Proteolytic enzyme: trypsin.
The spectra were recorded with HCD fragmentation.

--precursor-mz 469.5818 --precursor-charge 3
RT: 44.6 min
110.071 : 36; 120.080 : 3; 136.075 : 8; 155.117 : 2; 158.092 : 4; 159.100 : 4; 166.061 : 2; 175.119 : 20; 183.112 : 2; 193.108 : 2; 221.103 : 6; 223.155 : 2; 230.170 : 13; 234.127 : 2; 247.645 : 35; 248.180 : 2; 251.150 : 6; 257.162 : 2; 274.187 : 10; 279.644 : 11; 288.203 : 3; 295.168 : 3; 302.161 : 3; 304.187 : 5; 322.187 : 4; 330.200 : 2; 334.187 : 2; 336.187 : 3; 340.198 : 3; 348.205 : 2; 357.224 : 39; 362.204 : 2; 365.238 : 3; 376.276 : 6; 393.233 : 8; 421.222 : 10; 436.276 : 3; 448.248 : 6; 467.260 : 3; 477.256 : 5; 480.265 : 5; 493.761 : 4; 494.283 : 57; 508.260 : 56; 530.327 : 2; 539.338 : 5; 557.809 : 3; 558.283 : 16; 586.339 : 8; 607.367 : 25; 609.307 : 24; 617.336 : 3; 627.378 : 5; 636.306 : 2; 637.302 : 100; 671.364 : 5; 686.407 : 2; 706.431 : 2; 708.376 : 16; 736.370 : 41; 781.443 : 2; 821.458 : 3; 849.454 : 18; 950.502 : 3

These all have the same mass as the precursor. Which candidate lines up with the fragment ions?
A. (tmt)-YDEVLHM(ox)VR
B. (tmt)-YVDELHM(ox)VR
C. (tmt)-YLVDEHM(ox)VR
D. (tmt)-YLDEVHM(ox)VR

A; (tmt)-YDEVLHM(ox)VR. Series b and y, matched ions: 13 for A, 11 for B, 8 for C and 8 for D.

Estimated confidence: secure, 99%
Annotated peaks: 110.071 imm(H) | 136.075 imm(Y) | 158.092 y1-NH3 | 175.119 y1 | 223.155 internal-LH-CO | 230.170 whole tag | 247.645 y4-CH4SO 2+ | 251.150 internal-LH | 257.162 y2-NH3 | 274.187 y2 | 279.644 y4 2+ | 304.187 y5-CH4SO 2+ | 336.187 y5 2+ | 357.224 y3-CH4SO | 365.238 a1 | 393.233 b1 | 421.222 y3 | 448.248 prec-CH4SO 3+ | 480.265 a2 | 493.761 b6 2+ | 494.283 y4-CH4SO | 508.260 b2 | 558.283 y4 | 607.367 y5-CH4SO | 609.307 a3 | 637.302 b3 | 671.364 y5 | 706.431 y6-CH4SO | 708.376 a4 | 736.370 b4 | 821.458 a5 | 849.454 b5 | 950.502 y8-CH4SO